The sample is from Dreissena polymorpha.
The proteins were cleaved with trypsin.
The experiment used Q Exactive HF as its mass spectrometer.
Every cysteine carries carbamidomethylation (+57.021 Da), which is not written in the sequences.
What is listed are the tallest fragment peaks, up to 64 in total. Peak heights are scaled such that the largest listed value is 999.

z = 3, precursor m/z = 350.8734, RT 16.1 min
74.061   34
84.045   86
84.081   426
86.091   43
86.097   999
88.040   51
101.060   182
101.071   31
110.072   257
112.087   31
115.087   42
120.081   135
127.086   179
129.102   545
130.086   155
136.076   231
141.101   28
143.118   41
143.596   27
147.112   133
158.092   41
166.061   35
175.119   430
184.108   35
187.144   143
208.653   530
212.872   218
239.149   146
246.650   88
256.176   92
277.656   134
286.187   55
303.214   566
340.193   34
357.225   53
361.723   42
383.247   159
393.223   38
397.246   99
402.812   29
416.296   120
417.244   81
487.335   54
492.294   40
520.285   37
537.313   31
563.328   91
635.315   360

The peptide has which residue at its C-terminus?
The residue is arginine (R).

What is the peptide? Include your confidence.
VRTYDLKR
Confidence: almost certain

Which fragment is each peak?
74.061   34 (Imm-T)
84.045   86 (unassigned)
84.081   426 (Imm-K-NH3)
86.091   43 (unassigned)
86.097   999 (Imm-L/I)
88.040   51 (Imm-D)
101.060   182 (unassigned)
101.071   31 (unassigned)
110.072   257 (unassigned)
112.087   31 (Imm-R-NH3)
115.087   42 (unassigned)
120.081   135 (b2-NH3(2+))
127.086   179 (unassigned)
129.102   545 (unassigned)
130.086   155 (unassigned)
136.076   231 (Imm-Y)
141.101   28 (unassigned)
143.118   41 (unassigned)
143.596   27 (y2-NH3(2+))
147.112   133 (unassigned)
158.092   41 (y1-NH3)
166.061   35 (unassigned)
175.119   430 (y1)
184.108   35 (unassigned)
187.144   143 (unassigned)
208.653   530 (y3(2+))
212.872   218 (unassigned)
239.149   146 (b2-NH3)
246.650   88 (unassigned)
256.176   92 (b2)
277.656   134 (unassigned)
286.187   55 (y2-NH3)
303.214   566 (y2)
340.193   34 (b3-NH3)
357.225   53 (b3)
361.723   42 (unassigned)
383.247   159 (unassigned)
393.223   38 (unassigned)
397.246   99 (unassigned)
402.812   29 (unassigned)
416.296   120 (y3)
417.244   81 (unassigned)
487.335   54 (unassigned)
492.294   40 (a4)
520.285   37 (b4)
537.313   31 (unassigned)
563.328   91 (unassigned)
635.315   360 (b5)